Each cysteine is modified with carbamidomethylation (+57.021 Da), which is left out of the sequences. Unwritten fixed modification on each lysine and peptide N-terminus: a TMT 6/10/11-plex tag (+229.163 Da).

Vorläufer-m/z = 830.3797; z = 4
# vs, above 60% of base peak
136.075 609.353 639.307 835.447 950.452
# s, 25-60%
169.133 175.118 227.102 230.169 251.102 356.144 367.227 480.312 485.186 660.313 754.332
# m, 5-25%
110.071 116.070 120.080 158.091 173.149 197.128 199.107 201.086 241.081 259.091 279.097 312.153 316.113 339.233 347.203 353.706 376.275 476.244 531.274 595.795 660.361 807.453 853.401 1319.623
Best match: HLEPEPEEEIIAEDYDDDPVDYEATR
Assignment confidence: 0.99
Molecular formula: C141[13C]4H213N32[15N]O56 | Matched intensity: 95% | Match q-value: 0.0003 | Protein match: Polyglutamine-binding protein 1 (PQBP1, O60828) | Residues: 19-44 | Species: Homo sapiens | Neutral mass: 3317.490 Da | Residues the ladder does not order: P6-E7, I10-D18, A24-T25
Annotated peaks: y1 = 175.118; y3 = 347.203; y4 = 476.244; y5 = 639.307; y6 = 754.332; y7 = 853.401; y8 = 950.452; b1 = 367.227; b2 = 480.312; b3 = 609.353; b4++ = 353.706; b5 = 835.447; b7++ = 531.274; b8++ = 595.795; b9 = 1319.623; b9++ = 660.313; y1-NH3 = 158.091; a1 = 339.233; a5 = 807.453; internal PV-CO = 169.133; internal PV = 197.128; internal EP-CO = 199.107; internal AE = 201.086; internal EP = 227.102; internal EE-H2O = 241.081; internal DY-CO = 251.102; internal EE = 259.091; internal DY = 279.097; internal DPV = 312.153; internal AED = 316.113; internal EPE = 356.144; internal EPEE = 485.186; immonium H = 110.071; immonium Y = 136.075; whole tag = 230.169

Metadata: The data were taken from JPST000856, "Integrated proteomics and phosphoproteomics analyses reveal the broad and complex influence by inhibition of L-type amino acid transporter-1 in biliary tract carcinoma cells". Sample from Homo sapiens. Sample details: strain: HuCCT1; material: biliary tract cancer cells; extract: whole proteome. The proteins had been digested by trypsin. Instrument = Q Exactive.